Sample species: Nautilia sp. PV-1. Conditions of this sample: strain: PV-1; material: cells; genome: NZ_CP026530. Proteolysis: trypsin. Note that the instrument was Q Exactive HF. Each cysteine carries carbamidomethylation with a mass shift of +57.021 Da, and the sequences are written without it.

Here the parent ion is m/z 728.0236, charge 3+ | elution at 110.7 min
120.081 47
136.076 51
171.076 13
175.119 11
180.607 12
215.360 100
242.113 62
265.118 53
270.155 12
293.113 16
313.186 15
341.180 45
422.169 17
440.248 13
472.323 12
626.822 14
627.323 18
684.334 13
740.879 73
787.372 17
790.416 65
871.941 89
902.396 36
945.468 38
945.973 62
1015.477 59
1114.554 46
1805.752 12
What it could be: {"EYFYVIDEHERNDALIR": "almost certain, 99%"}
Precursor error: -0.1 ppm
Matched intensity: 57%
Bonds covered: 8 of 16
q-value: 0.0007
Source protein: ATP-dependent RNA helicase DeaD (NAMH_1555, B9L6F6)
Observed mass: 2181.049 Da
Order not fixed by the main ion series: E1-Y2, E8-D13, A14-I16
Peaks accounted for: 175.119 is y1; 472.323 is y4; 626.822 is y10++; 684.334 is y11++; 740.879 is y12++; 790.416 is y13++; 871.941 is y14++; 945.468 is y15++; 293.113 is b2; 422.169 is b3-H2O; 265.118 is a2; 120.081 is imm. F; 136.076 is imm. Y; 627.323 is y10++ 13C; 945.973 is y15++ 13C